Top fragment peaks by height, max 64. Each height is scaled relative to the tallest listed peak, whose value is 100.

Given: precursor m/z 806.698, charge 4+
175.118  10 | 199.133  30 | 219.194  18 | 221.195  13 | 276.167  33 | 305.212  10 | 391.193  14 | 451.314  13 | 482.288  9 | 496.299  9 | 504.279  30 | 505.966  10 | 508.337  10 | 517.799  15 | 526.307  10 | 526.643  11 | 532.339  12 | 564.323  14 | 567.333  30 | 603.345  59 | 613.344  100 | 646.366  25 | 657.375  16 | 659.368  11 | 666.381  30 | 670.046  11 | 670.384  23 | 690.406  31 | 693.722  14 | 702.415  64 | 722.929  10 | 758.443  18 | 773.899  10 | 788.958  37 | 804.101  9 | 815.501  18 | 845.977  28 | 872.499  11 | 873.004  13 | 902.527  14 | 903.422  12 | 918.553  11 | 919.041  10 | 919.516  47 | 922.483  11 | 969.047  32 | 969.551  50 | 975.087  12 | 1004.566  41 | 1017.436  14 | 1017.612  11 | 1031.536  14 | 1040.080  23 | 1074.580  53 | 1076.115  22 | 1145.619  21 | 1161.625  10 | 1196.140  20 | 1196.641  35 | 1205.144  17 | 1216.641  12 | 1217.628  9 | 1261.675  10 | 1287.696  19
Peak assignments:
175.118 → y_1
276.167 → y_2
305.212 → cleaved tag
391.193 → y_3
504.279 → y_4
532.339 → b_3
603.345 → y_5
690.406 → b_5
702.415 → y_6
788.958 → b_10(2+)
815.501 → y_7
845.977 → b_11(2+)
902.527 → y_8
919.516 → b_12(2+)
969.047 → b_13(2+)
969.551 → b_13(2+) iso1
1004.566 → b_14(2+)
1031.536 → b_8
1040.080 → b_15(2+)
1074.580 → y_10
1145.619 → y_11
1161.625 → b_18(2+)
1196.140 → b_19-18(2+)
1196.641 → b_19-17(2+)
1205.144 → b_19(2+)
1216.641 → y_12
1261.675 → b_20(2+)
1287.696 → y_13
Putative peptide: [iTRAQ8plex]-AGVASPDELK[iTRAQ8plex]NFVAAAGDSLVVIDTR - firm
Modifications: an iTRAQ 8-plex tag on the N-terminus and an iTRAQ 8-plex tag on K10
Monoisotopic mass: 3222.7710 Da
Matched intensity: 56%
Bonds covered: 18 of 25
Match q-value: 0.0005
Protein match: Rhodanese domain-containing protein (PTTT1_LOCUS42403, A0A8J9TCP9)
Species: Phaeodactylum tricornutum

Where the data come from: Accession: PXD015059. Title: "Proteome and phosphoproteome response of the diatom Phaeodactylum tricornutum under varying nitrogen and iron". Sample species: Phaeodactylum tricornutum. The sample: material: cells. Peptides were produced with trypsin as the protease. Note that the instrument was LTQ Orbitrap Velos.